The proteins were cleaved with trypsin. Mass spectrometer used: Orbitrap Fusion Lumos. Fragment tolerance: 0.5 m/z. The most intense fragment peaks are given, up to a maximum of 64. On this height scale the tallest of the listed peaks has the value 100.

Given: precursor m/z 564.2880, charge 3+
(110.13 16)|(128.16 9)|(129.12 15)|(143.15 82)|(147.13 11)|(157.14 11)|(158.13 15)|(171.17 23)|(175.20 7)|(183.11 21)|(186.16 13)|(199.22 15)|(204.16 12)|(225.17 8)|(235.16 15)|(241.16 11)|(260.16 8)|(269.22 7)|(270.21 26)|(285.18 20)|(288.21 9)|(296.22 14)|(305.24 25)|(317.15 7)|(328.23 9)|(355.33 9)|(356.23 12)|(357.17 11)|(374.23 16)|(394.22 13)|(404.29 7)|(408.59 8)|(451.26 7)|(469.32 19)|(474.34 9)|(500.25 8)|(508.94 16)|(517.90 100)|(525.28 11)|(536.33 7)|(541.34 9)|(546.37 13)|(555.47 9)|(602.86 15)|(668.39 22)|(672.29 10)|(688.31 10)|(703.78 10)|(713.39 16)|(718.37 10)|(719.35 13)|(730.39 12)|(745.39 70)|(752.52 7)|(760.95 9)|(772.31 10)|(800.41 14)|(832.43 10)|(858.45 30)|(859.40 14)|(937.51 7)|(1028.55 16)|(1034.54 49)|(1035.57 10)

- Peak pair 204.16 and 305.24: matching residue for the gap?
  The step is 101.08; threonine (T) has residue mass 101.05 and matches it.

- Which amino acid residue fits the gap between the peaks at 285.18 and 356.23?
  Observed difference: 71.05. Matching residue: alanine (A). Residue mass: 71.04.

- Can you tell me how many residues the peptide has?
  Residue count: 16.

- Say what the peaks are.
  147.13 -> y1+, 204.16 -> y2+, 305.24 -> y3+, 404.29 -> y4+, 541.34 -> y5+, 672.29 -> y6+, 800.41 -> y7+, 937.51 -> y8+, 1034.54 -> y9+, 517.90 -> y9++, 602.86 -> y11++, 668.39 -> y12++, 703.78 -> y13++, 760.95 -> y14++, 171.17 -> b2+, 285.18 -> b3+, 356.23 -> b4+, 129.12 -> y1-H2O+, 186.16 -> y2-H2O+, 288.21 -> y3-NH3+, 143.15 -> a2+, 328.23 -> a4+, 469.32 -> y8++ or b5-H2O+, 110.13 -> imm H, 1035.57 -> y9+ isotope

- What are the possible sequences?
  GLNAMGIPHQMHVTGK
Reliability: high

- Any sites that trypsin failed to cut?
  Missed cleavages: none.